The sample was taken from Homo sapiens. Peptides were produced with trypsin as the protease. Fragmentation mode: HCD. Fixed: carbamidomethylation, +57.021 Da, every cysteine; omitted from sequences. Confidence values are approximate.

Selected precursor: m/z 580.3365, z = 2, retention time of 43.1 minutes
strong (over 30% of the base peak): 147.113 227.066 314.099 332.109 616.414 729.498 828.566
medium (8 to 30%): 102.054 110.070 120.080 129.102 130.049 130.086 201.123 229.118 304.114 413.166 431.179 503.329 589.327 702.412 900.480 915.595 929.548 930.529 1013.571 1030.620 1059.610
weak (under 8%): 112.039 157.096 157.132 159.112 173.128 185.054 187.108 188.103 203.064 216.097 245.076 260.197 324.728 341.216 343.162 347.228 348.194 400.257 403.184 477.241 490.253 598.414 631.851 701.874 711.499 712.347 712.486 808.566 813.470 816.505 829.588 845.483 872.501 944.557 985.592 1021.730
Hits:
1. [Acetyl]-SDSVILRSIK (confident)
Elemental formula: C50H90N14O17
Monoisotopic mass: 1158.6608 Da
Mass error: -2.1 ppm
Source protein: Bile salt export pump (ABCB11, O95342)
Residues: 2-11
Species: Homo sapiens
Neutral mass: 1158.658 Da
Assigned peaks: 729.498 y6, 314.099 b3-18, 147.113 y1, 616.414 y5, 332.109 b3, 828.566 y7, 227.066 b2-18, 129.102 y1-18, 915.595 y8, 413.166 b4-18, 130.086 y1-17, 201.123 internal-SI, 503.329 y4, 900.480 b8, 1013.571 b9, 1030.620 y9, 304.114 a3, 102.054 a1, 431.179 b4, 130.049 b1, 245.076 b2, 159.112 internal-SV-28, 173.128 internal-SI-28, 347.228 y3, 260.197 y2, 403.184 a4, 203.064 internal-DS, 187.108 internal-SV, 185.054 internal-DS-18